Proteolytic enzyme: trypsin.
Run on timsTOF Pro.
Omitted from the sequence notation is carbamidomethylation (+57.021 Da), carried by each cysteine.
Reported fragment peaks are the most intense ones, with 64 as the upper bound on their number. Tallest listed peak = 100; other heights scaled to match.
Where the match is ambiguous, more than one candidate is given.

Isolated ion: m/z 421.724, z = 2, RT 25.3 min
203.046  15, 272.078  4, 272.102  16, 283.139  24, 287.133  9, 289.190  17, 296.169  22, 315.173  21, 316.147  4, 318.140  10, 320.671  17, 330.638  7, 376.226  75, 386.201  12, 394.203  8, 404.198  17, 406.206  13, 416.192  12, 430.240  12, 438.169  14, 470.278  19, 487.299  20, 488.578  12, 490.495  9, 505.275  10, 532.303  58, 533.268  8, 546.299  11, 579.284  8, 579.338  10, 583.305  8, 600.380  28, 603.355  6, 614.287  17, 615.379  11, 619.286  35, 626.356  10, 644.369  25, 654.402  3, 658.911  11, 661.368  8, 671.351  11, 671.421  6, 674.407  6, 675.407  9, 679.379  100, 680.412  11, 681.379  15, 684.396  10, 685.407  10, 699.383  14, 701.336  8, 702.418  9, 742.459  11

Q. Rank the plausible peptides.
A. YFGVSAAK
P(correct): 95%
Alternative assignments: none close

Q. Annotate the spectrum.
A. 679.379 y(7) | 376.226 y(4) | 532.303 y(6) | 283.139 a(2) | 289.190 y(3) | 661.368 y(7)-H2O

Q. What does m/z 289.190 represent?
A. The ion y(3) gives the peak at m/z 289.190; it corresponds to the last 3 residues (AAK), charge 1+.

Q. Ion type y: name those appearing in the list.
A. y3, y4, y6 and y7.